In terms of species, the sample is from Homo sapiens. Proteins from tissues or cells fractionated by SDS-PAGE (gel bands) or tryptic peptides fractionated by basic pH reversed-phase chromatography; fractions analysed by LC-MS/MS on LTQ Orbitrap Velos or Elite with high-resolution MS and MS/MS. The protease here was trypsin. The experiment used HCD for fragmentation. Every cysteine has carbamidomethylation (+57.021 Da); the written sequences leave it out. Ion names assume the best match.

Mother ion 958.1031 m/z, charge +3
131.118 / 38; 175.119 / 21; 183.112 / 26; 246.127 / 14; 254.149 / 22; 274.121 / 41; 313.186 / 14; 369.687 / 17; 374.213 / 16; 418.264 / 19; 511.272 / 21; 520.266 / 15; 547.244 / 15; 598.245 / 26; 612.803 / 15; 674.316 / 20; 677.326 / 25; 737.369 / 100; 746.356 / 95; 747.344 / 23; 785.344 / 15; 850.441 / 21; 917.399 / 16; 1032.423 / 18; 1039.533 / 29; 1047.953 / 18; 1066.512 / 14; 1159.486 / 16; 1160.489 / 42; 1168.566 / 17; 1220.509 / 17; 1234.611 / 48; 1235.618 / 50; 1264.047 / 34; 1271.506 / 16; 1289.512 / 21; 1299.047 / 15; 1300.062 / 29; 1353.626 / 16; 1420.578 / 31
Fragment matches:
175.119,y1
674.316,y7
917.399,y9
1032.423,y10
1160.489,y12
1289.512,y13
1420.578,y14
746.356,b6
1039.533,b9
520.266,b9 2+
612.803,b11 2+
1353.626,b12
677.326,b12 2+
785.344,y8-NH3
1271.506,y13-H2O
511.272,b9-H2O 2+
Best candidate: RPQYSNPPVQGEVMEGADN(deam)QGAGEQGR - 50%; RPQYSNPPVQGEVMEGADNQ(deam)GAGEQGR - 25%; RPQYSNPPVQGEVMEGADNQGAGEQ(deam)GR - 10%
Protein's organism: Homo sapiens
Measured neutral mass: 2871.287 Da